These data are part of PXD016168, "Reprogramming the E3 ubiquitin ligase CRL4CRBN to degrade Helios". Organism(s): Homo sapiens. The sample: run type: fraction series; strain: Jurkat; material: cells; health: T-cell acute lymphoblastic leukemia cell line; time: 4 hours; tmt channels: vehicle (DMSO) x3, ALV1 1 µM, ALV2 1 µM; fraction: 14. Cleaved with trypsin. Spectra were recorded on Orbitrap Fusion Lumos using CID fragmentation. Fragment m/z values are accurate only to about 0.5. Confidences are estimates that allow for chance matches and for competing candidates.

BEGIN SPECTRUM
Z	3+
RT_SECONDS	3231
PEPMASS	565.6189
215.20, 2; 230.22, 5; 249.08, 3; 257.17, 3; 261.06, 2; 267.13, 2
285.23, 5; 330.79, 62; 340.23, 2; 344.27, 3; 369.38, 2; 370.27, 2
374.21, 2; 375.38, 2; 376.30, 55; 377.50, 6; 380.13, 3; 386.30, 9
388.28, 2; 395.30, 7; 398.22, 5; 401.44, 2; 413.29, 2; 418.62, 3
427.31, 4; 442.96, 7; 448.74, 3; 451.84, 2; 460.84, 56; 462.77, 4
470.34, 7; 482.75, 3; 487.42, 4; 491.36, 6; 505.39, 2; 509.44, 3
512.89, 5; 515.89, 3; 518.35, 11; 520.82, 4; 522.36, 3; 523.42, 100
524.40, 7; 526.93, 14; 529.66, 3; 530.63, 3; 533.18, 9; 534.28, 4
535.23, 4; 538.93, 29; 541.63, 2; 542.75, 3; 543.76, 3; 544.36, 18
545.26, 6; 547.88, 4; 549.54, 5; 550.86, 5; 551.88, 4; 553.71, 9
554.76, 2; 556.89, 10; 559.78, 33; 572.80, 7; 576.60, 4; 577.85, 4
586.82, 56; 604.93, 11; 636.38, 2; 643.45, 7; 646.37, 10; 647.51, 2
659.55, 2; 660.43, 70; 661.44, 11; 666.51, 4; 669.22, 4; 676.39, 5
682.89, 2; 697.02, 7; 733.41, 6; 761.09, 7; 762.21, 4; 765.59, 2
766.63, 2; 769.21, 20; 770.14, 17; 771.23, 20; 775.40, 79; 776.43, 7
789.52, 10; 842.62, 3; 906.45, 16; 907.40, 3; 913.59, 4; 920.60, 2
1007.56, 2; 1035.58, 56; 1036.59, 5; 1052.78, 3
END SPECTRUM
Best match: [TMT6plex]-NGC[Carbamidomethyl]VDMEHFK[TMT6plex]
ID confidence: very high, 99%
Alternatives: n/a
Modifications: a TMT 6/10/11-plex tag on the N-terminus, carbamidomethylation on C3 and a TMT 6/10/11-plex tag on K10 | Monoisotopic mass: 1693.8322 Da | Error: +1.6 ppm | Bond coverage: 6 of 9 | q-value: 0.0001 | Taxon: Homo sapiens | Neutral mass: 1693.835 Da
Explained peaks:
376.30  y1 +K[TMT6plex]
523.42  y2 +F
789.52  y4 +EH
920.60  y5 +M
460.84  y5++
1035.58  y6 +D
676.39  y9++ +GC[Carbamidomethyl]V
344.27  b1 +[TMT6plex]-N
775.40  b5
906.45  b6 +M
586.82  b8++ +EH
544.36  b3-NH3
330.79  y3++ or b4++
518.35  y6++ or b7++
660.43  y3 or b4
559.78  precursor-H2O+++
377.50  y1 M+1
524.40  y2 M+1
545.26  b3-NH3 M+1
776.43  b5 M+1
907.40  b6 M+1
1036.59  y6 M+1